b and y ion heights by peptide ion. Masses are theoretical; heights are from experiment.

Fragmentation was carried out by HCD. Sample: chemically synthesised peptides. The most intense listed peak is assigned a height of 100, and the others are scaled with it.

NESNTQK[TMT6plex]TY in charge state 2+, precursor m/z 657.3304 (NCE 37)
182.0812	9	y1
244.0928	80	b2
283.1288	14	y2
331.1248	15	b3
546.2155	6	b5
640.3867	100	y3
768.4453	58	y4
869.4930	64	y5
983.5359	42	y6
1070.5680	73	y7

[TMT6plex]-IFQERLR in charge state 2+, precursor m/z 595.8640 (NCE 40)
175.1190	100	y1
288.2030	41	y2
343.2543	84	b1
424.7405	7	y6^2
444.3041	25	y3
452.2661	44	b5^2
490.3227	56	b2
508.8082	7	b6^2
573.3467	15	y4
618.3813	57	b3
701.4053	10	y5
747.4238	57	b4
848.4737	35	y6
903.5250	18	b5

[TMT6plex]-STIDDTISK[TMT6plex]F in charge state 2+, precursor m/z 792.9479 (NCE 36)
317.2022	37	b1
418.2499	47	b2
523.3442	27	y2
531.3340	23	b3
610.3762	62	y3
646.3609	74	b4
710.4084	21	b9^2
723.4603	20	y4
761.3879	100	b5
824.5079	49	y5
862.4355	38	b6
939.5349	35	y6
975.5196	23	b7
1054.5618	23	y7
1062.5516	13	b8
1167.6459	10	y8
1268.6936	11	y9

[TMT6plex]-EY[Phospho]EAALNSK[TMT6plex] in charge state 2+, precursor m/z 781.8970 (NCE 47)
359.2128	100	b1
376.2757	41	y1
463.3078	29	y2
577.3507	25	y3
602.2424	23	b2
690.4348	12	y4
731.2850	49	b3
761.4719	6	y5
802.3221	42	b4
832.5090	5	y6
873.3593	20	b5
986.4434	6	b6
1100.4863	2	b7